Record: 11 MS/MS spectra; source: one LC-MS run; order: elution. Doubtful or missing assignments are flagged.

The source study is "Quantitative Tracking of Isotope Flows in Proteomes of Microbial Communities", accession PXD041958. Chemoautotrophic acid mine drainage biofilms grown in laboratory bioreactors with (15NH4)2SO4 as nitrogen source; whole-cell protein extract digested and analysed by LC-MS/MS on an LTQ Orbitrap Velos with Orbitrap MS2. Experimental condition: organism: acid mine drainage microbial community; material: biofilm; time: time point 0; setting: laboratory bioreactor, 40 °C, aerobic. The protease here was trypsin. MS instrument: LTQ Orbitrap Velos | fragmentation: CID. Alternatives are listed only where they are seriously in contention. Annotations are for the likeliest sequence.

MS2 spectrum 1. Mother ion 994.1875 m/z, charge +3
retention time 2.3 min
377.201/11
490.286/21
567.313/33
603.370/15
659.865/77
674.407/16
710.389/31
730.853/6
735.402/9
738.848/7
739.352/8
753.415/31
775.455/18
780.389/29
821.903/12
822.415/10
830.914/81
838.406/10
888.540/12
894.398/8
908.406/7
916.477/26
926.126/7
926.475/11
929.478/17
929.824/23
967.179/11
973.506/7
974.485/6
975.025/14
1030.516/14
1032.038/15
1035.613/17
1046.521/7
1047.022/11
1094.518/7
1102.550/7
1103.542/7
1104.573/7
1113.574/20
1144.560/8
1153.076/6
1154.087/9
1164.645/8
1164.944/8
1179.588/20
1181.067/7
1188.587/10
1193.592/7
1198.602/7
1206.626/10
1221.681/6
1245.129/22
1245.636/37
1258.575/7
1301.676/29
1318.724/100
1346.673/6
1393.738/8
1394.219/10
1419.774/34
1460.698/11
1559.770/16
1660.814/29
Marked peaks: y3 = 377.201, y4 = 490.286, b6 = 567.313, y5 = 603.370, y12²⁺ = 659.865, y6 = 674.407, y13²⁺ = 710.389, b8-H2O = 735.402, b8 = 753.415, y7 = 775.455, y8 = 888.540, b9 = 916.477, y18²⁺ = 975.025, b10 = 1030.516, y19²⁺ = 1032.038, y9 = 1035.613, y20-H2O²⁺ = 1104.573, y20²⁺ = 1113.574, y21-H2O²⁺ = 1154.087, y10 = 1164.645, b12 = 1198.602, y22²⁺ = 1206.626, y11 = 1221.681, y12 = 1318.724, y13 = 1419.774, b14 = 1460.698, b15 = 1559.770, b16 = 1660.814
Sequence: IAPEGVSVYNPAFDVTPGEFITAIITEK picked at isotope +2 [99%]
Modified residues: none
Observed mass: 2979.541 Da (M+2 peak)

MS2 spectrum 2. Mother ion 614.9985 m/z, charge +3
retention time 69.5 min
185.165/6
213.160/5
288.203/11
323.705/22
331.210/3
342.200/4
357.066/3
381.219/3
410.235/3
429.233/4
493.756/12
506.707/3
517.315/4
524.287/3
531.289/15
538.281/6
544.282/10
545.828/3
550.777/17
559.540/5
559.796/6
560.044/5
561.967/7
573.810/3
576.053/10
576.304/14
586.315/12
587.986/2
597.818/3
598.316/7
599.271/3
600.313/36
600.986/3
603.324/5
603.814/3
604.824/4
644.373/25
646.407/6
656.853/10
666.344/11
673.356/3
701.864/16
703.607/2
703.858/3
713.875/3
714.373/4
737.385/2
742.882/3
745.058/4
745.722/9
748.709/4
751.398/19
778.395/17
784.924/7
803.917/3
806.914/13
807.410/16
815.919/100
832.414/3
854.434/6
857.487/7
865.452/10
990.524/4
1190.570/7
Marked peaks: a2 = 185.165, b2 = 213.160, y2 = 288.203, b3 = 342.200, b8²⁺ = 429.233, b9²⁺ = 493.756, y4 = 531.289, y14³⁺ = 544.282, b10²⁺ = 550.777, y10²⁺ = 597.818, b11²⁺ = 600.313, y5 = 644.373, b12²⁺ = 656.853, y11²⁺ = 666.344, y12²⁺ = 701.864, b13²⁺ = 713.875, b13²⁺+i = 714.373, y13-NH3²⁺ = 742.882, y13²⁺ = 751.398, b14²⁺ = 778.395, y14-H2O²⁺ = 806.914, y14-NH3²⁺ = 807.410, y14²⁺ = 815.919, y7 = 857.487, y15²⁺ = 865.452
Sequence: IVEVAHHAENVLNQ[+0.9840]LR [95%] or IVEVAHHAENVLN[+0.9840]QLR [5%]
Positional isomers that this scan does not fully resolve.
Modified residues: deamidation on Q14
Observed mass: 1841.974 Da

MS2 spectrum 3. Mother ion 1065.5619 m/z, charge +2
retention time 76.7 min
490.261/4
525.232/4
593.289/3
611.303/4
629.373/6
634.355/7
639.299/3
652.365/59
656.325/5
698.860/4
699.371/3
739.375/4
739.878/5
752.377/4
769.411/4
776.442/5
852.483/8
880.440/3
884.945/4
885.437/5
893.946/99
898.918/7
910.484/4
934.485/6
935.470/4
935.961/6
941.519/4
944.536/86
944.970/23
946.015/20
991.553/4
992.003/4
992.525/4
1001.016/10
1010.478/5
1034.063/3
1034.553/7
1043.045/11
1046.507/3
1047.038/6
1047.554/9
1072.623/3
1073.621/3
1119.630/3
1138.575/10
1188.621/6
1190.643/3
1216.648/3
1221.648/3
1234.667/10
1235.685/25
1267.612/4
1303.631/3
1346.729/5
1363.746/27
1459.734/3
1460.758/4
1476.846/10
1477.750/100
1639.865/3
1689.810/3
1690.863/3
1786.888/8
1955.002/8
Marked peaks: y4 = 490.261, b6-H2O = 634.355, b6 = 652.365, y12²⁺ = 739.375, y12²⁺+i = 739.878, y15-H2O²⁺ = 884.945, y15-NH3²⁺ = 885.437, y15²⁺ = 893.946, y16-H2O²⁺ = 935.470, y16-NH3²⁺ = 935.961, b9 = 991.553, y17-H2O²⁺ = 992.003, y17²⁺ = 1001.016, y8 = 1010.478, b10 = 1119.630, y9 = 1138.575, b11-H2O = 1216.648, b11 = 1234.667, y10 = 1267.612, y12-H2O = 1459.734, y12 = 1477.750, b14 = 1639.865, y15 = 1786.888, b17 = 1955.002
Sequence: KLTPPDPIEKDLYEISDR picked at isotope +1 [99%]
Modified residues: none
Observed mass: 2129.109 Da (M+1 peak)

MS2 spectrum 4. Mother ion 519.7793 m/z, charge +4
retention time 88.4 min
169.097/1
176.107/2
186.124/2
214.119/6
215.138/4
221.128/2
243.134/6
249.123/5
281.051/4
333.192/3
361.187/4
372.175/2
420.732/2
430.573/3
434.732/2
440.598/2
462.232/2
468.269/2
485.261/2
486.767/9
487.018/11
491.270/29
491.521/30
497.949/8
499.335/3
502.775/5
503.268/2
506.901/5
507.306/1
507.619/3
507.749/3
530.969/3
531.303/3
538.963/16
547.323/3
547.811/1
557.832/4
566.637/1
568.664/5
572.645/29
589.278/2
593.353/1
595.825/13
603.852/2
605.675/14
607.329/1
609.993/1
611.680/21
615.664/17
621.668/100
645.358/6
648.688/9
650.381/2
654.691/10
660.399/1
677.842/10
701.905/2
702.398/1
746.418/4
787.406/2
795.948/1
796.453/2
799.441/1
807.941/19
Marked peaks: a3 = 186.124, b3 = 214.119, int(FT-CO) = 221.128, int(FT) = 249.123, a4 = 333.192, b4 = 361.187, y10³⁺ = 430.573, b5 = 462.232, y11³⁺ = 468.269, y16⁴⁺ = 491.270, y16⁴⁺+i = 491.521, y8²⁺ = 531.303, y13³⁺ = 538.963, y14³⁺ = 572.645, y9²⁺ = 595.825, y15³⁺ = 621.668, y10²⁺ = 645.358, y16³⁺ = 654.691, y11²⁺ = 701.905, b8 = 787.406, y13²⁺ = 807.941
Sequence: GGVFTPDLVETWIKEKQ[+0.9840]K [45%]
Observed mass: 2075.088 Da

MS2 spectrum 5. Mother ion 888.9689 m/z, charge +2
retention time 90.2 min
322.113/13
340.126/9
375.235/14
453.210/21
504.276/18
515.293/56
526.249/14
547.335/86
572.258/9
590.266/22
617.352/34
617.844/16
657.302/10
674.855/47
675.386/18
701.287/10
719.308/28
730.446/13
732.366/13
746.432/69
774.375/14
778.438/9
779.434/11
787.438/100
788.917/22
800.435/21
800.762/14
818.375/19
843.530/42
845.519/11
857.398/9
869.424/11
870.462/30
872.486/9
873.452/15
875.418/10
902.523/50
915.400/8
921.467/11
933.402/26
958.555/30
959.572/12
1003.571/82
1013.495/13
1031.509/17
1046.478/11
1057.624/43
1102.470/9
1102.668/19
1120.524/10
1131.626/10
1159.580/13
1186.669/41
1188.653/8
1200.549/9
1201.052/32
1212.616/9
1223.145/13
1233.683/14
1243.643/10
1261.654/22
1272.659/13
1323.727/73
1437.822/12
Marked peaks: b5-H2O = 526.249, y4 = 547.335, y11²⁺ = 617.352, b6-H2O = 657.302, y12²⁺ = 674.855, y5 = 675.386, y13²⁺ = 732.366, y6 = 746.432, b7 = 774.375, y14²⁺ = 788.917, b8-H2O = 857.398, b8 = 875.418, y8 = 902.523, b9-NH3 = 915.400, y9 = 1003.571, b10-H2O = 1013.495, b10 = 1031.509, y11 = 1233.683
Sequence: SLIN[+0.9840]N[+0.9840]MVTGVAQPFKR [99%]
Modified residues: deamidation on N4 and deamidation on N5
Observed mass: 1775.923 Da
Probably co-isolated: SDHLHEVDLLIESLR (2+, m/z 888.47): b3 = 340.126, y3 = 375.235, b4 = 453.210, y4 = 504.276, b5 = 590.266, b6 = 719.308, y6 = 730.446, y7 = 843.530, b8 = 933.402, y8 = 958.555, y9 = 1057.624, b10 = 1159.580, y10 = 1186.669, b11 = 1272.659, y11 = 1323.727

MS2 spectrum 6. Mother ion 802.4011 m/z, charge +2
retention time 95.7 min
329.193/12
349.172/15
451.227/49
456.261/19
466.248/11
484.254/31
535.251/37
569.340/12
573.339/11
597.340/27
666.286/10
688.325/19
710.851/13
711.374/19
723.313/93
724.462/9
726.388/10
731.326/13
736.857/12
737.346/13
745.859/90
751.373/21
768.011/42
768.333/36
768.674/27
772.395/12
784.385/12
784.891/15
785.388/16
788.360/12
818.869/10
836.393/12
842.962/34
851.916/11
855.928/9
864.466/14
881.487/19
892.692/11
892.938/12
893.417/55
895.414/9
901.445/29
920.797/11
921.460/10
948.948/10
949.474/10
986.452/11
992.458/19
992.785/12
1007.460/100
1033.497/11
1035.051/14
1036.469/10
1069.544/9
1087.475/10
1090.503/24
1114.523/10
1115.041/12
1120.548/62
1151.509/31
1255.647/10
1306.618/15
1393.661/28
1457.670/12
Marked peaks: y3 = 349.172, a4 = 456.261, b4-H2O = 466.248, b4 = 484.254, y4 = 535.251, a5 = 569.340, b5 = 597.340, y5 = 666.286, y12-H2O²⁺ = 688.325, b6 = 711.374, y6 = 723.313, y13-H2O²⁺ = 736.857, y13-NH3²⁺ = 737.346, y13²⁺ = 745.859, b7-NH3 = 751.373, y7 = 836.393, b8-NH3 = 864.466, b8 = 881.487, y8 = 893.417, y9 = 1007.460, b10 = 1069.544, y10 = 1120.548, b11 = 1255.647, y11 = 1306.618, y12 = 1393.661, b13 = 1457.670
Sequence: LPSWINGIGMWSDK [99%]
Modified residues: none
Observed mass: 1602.788 Da
Cleavage: one end was not made by the enzyme

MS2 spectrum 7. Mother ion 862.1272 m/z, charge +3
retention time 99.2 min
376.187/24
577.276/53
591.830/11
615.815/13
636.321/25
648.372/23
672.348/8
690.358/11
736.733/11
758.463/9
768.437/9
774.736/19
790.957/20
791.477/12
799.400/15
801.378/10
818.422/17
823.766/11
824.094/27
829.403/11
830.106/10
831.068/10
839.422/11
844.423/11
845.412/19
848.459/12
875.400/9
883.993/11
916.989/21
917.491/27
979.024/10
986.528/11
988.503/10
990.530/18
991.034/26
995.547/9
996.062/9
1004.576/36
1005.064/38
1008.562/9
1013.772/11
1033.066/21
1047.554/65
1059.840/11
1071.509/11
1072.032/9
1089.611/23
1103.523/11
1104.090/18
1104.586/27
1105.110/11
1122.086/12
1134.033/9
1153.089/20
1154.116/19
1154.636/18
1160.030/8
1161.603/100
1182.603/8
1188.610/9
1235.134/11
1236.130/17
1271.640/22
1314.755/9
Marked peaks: y5 = 577.276, b10-H2O²⁺ = 591.830, y13²⁺ = 636.321, b11-H2O²⁺ = 648.372, y6-H2O = 672.348, y6 = 690.358, b14²⁺ = 790.957, y8-NH3 = 801.378, y8 = 818.422, b16²⁺ = 883.993, b19-H2O²⁺ = 995.547, b19-NH3²⁺ = 996.062, b19²⁺ = 1004.576, b20²⁺ = 1033.066, b21²⁺ = 1089.611, b22²⁺ = 1154.116, y23²⁺ = 1236.130, y13 = 1271.640
Sequence: IREYLPVELSLPAVGQ[+0.9840]GALGLECR [45%]
Observed mass: 2583.360 Da

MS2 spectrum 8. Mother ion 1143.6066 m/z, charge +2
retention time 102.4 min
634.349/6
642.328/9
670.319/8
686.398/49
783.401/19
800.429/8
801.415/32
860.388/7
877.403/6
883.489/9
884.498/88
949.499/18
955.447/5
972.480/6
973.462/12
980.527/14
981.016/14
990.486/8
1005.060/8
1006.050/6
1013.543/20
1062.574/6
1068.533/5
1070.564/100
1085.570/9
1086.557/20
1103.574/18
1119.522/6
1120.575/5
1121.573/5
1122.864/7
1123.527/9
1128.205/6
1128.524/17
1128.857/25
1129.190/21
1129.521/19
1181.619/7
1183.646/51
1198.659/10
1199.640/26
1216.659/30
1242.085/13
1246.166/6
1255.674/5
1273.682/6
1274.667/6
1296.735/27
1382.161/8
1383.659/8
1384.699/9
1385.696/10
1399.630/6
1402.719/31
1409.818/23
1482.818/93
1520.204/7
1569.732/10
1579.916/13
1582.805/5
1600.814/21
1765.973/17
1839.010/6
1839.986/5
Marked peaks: y6 = 686.398, b9-NH3 = 860.388, b9 = 877.403, y8 = 884.498, b10-H2O = 972.480, b10-NH3 = 973.462, b10 = 990.486, y20²⁺ = 1005.060, y9 = 1013.543, y10 = 1070.564, b11-H2O = 1085.570, b11-NH3 = 1086.557, b11 = 1103.574, y11 = 1183.646, b12-H2O = 1198.659, b12-NH3 = 1199.640, b12 = 1216.659, b13-H2O = 1255.674, b13 = 1273.682, y12 = 1296.735, b14-H2O = 1384.699, b14-NH3 = 1385.696, b14 = 1402.719, y13 = 1409.818, y15 = 1579.916, b16-H2O = 1582.805, b16 = 1600.814, y18 = 1839.010
Sequence: NYGIGSDGILLLGQ[+0.9840]PTPPFGLR [90%]
Modified residues: deamidation on Q14
Observed mass: 2285.199 Da

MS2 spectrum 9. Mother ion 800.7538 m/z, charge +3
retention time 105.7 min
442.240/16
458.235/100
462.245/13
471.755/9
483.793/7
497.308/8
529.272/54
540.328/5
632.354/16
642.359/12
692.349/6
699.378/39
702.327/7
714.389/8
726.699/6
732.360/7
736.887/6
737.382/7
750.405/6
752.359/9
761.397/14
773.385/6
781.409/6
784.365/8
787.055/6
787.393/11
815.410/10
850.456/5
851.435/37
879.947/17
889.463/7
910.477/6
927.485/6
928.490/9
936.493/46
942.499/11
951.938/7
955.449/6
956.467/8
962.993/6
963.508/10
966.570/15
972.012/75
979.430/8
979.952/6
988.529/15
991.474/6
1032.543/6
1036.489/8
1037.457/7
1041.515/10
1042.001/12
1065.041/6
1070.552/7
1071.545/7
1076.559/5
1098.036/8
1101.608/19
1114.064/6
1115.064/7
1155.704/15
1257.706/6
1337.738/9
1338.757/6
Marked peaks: y4 = 458.235, y5 = 529.272, y6 = 642.359, y7 = 699.378, b7 = 702.327, y14²⁺ = 736.887, y8-NH3 = 781.409, b8 = 815.410, b9-H2O = 910.477, b9 = 928.490, y21-H2O²⁺ = 1070.552
Sequence: LQ[+0.9840]SGDTVLLNEAFNVVGLAPGER [80%]
Observed mass: 2399.240 Da

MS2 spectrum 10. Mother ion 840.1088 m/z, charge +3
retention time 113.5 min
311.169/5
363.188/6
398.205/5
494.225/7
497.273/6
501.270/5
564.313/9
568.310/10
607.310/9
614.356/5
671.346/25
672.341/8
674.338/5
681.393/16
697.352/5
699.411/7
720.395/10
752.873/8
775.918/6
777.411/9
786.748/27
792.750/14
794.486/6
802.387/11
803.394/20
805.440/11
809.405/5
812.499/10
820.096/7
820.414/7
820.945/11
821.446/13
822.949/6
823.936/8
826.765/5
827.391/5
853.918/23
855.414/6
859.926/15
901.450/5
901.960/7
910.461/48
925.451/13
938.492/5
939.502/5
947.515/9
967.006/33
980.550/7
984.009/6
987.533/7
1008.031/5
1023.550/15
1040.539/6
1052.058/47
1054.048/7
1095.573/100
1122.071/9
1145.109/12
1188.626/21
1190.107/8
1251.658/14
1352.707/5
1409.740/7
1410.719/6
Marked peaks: b4-H2O = 311.169, b5-H2O = 398.205, b7-H2O = 568.310, b8-H2O = 681.393, b8 = 699.411, y13²⁺ = 752.873, y22³⁺ = 792.750, b9-H2O = 794.486, y14²⁺ = 803.394, y15²⁺ = 853.918, y16-H2O²⁺ = 901.450, y16-NH3²⁺ = 901.960, y16²⁺ = 910.461, y17²⁺ = 967.006, y18²⁺ = 1023.550, y19²⁺ = 1052.058, y20²⁺ = 1095.573, y21²⁺ = 1145.109, y22²⁺ = 1188.626
Sequence: AASVSGLLLTTEVMICDIPEKEAK [90%]
Modified residues: none
Observed mass: 2517.305 Da
Cleavage: one end was not made by the enzyme

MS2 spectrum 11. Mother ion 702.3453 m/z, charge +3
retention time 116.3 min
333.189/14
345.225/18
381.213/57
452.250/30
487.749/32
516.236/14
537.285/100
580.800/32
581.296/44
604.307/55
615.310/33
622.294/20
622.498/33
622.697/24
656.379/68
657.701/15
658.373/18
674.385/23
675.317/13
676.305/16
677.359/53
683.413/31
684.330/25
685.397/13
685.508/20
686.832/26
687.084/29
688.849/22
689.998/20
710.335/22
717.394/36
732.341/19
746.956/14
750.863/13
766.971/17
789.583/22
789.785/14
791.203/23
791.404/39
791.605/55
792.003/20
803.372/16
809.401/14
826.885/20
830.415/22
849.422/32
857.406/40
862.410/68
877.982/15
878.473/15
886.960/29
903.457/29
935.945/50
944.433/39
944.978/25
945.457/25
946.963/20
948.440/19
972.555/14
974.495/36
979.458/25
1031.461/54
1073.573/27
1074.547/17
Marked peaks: y3 = 381.213, y4 = 452.250, y9²⁺ = 516.236, y5 = 581.296, b5 = 604.307, y6 = 710.335, b6 = 717.394, y14²⁺ = 750.863, y7 = 857.406, b8 = 903.457, y8 = 944.433, y17²⁺ = 944.978, b9 = 974.495, y9 = 1031.461, b10 = 1073.573
Sequence: SQQFILGEAVSSFEEAFSK picked at isotope +1 [99%]
Modified residues: none
Observed mass: 2104.014 Da (M+1 peak)